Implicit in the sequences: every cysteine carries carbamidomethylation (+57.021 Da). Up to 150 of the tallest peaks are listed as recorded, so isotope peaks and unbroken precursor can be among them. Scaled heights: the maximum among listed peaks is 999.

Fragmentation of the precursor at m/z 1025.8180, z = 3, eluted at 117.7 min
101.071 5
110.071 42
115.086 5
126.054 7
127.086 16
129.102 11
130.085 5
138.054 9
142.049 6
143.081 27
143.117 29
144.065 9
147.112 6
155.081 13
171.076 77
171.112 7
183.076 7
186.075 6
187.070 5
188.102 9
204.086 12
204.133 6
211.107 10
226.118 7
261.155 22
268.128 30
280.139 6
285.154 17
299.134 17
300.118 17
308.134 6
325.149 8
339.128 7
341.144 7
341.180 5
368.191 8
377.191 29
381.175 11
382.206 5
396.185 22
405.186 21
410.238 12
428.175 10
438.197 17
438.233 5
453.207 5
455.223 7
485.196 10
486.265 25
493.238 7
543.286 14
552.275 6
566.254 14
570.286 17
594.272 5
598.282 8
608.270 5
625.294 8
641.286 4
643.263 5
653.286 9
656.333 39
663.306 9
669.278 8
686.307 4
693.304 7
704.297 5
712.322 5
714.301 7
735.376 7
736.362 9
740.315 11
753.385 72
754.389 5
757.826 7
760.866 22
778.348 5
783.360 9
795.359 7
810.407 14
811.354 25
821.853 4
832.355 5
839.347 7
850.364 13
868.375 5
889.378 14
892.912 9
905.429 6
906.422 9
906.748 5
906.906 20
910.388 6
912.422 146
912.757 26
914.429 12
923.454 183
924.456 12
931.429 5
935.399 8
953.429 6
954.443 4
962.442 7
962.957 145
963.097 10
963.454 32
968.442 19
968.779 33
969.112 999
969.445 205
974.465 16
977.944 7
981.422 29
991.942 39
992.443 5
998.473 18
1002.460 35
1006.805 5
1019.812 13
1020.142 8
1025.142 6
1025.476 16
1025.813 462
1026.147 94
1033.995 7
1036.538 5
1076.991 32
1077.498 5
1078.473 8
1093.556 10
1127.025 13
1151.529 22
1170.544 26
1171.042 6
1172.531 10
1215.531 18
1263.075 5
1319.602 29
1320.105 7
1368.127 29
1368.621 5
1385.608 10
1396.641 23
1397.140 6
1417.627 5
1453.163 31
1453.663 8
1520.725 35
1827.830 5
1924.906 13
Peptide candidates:
  GLP[Oxidation]GPP[Oxidation]GQSGEAAPP[Oxidation]GHP[Oxidation]GEQGIP[Oxidation]GPP[Oxidation]GPQGGK	0.70
Precursor neutral mass: 3074.432 Da
Fragment ions:
101.071: imm(Q)
110.071: imm(H)
129.102: y1-H2O+
130.085: y1-NH3+
143.117: a2+
147.112: y1+
171.112: b2+
204.133: y2+
261.155: y3+
268.128: P[Oxidation]GP internal
299.134: P[Oxidation]GQ internal
300.118: P[Oxidation]GE internal
308.134: P[Oxidation]GH internal
325.149: GPP[Oxidation]G internal
341.180: b4+
381.175: P[Oxidation]GPP[Oxidation] internal
396.185: PP[Oxidation]GQ internal
405.186: PP[Oxidation]GH internal
410.238: a5+
428.175: P[Oxidation]GEQ internal
438.197: P[Oxidation]GPP[Oxidation]G internal
438.233: b5+
453.207: P[Oxidation]GPQG internal
485.196: P[Oxidation]GEQG internal
486.265: y5+
493.238: PP[Oxidation]GPQ internal
543.286: y6+
566.254: P[Oxidation]GPP[Oxidation]GQ internal
598.282: P[Oxidation]GEQGI internal
656.333: y7+
736.362: b8+
753.385: y8+
754.389: y8+ isotope
760.866: y16++
810.407: y9+
905.429: y19-H2O++
906.422: y10-NH3+
914.429: y19++
923.454: y10+
924.456: y10+ isotope
931.429: y30+++
962.957: y20++
963.454: y20++ isotope
969.112: y31+++
969.445: y31+++ isotope
991.942: b21++
992.443: b21++ isotope
998.473: y21++
1006.805: y32+++
1019.812: parent-H2O+++
1020.142: parent-H2O+++ isotope
1025.813: parent+++
1026.147: parent+++ isotope
1033.995: y22++
1036.538: y11+
1076.991: b23++
1077.498: b23++ isotope
1093.556: y12+
1127.025: y24++
1151.529: b13+
1170.544: y25++
1171.042: y25++ isotope
1263.075: y27++
1319.602: y28++
1320.105: y28++ isotope
1368.127: y29++
1368.621: y29++ isotope
1396.641: y30++
1397.140: y30++ isotope
1453.163: y31++
1453.663: y31++ isotope
1520.725: y16+
1924.906: y20+

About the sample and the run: The biological source of the sample is Brugia malayi. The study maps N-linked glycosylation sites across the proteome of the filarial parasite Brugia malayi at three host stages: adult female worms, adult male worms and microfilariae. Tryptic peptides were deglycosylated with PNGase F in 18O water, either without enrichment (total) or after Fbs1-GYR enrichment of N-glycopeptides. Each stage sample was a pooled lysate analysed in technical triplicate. Recorded for this sample: material: whole worms; time: adult male; treatment: PNGase F deglycosylation in 18O water; extract: total tryptic peptides (no enrichment). Peptides were produced with trypsin as the protease. Measured on Q Exactive.